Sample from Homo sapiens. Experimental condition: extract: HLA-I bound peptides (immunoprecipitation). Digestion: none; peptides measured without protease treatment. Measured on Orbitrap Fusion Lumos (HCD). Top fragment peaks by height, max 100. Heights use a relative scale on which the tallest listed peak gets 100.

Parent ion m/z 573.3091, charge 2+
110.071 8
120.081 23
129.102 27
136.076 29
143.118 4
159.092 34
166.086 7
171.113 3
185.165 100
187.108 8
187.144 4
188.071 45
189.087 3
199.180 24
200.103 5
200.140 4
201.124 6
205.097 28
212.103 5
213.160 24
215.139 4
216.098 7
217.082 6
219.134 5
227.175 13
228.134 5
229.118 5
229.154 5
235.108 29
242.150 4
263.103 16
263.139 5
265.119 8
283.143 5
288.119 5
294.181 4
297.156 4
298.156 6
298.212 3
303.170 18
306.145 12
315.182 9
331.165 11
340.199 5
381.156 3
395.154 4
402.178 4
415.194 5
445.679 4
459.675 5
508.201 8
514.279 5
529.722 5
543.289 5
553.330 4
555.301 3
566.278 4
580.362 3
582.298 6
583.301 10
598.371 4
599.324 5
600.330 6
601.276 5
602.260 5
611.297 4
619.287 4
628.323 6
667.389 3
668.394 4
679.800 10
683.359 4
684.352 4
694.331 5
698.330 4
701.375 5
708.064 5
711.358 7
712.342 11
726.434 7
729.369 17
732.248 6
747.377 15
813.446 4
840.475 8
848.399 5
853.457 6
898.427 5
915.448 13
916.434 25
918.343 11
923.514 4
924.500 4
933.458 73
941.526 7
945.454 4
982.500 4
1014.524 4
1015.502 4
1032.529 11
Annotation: 205.097 (y1 +W); 306.145 (y2 +T); 619.287 (y5 +AQN); 747.377 (y6 +K); 933.458 (y7 +W); 1032.529 (y8 +V); 213.160 (b2 +LV); 598.371 (b5 +WKA); 726.434 (b6 +Q); 840.475 (b7 +N); 941.526 (b8 +T); 402.178 (y3-H2O); 601.276 (y5-H2O); 602.260 (y5-NH3); 729.369 (y6-H2O); 915.448 (y7-H2O); 916.434 (y7-NH3); 1014.524 (y8-H2O); 1015.502 (y8-NH3); 580.362 (b5-H2O); 923.514 (b8-H2O); 924.500 (b8-NH3); 185.165 (a2); 200.103 (internal AQ); 200.140 (internal KA); 216.098 (internal NT); 315.182 (internal WK); 415.194 (internal AQNT); 514.279 (internal WKAQ); 159.092 (imm W)
Proposed sequence: LVWKAQNTW [high, 99%]
Elemental formula: C55H80N14O13 | Share of listed intensity explained: 45% | Backbone bonds with an ion: 8 of 8 | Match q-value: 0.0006 | Taxon: Homo sapiens | Neutral mass: 1144.604 Da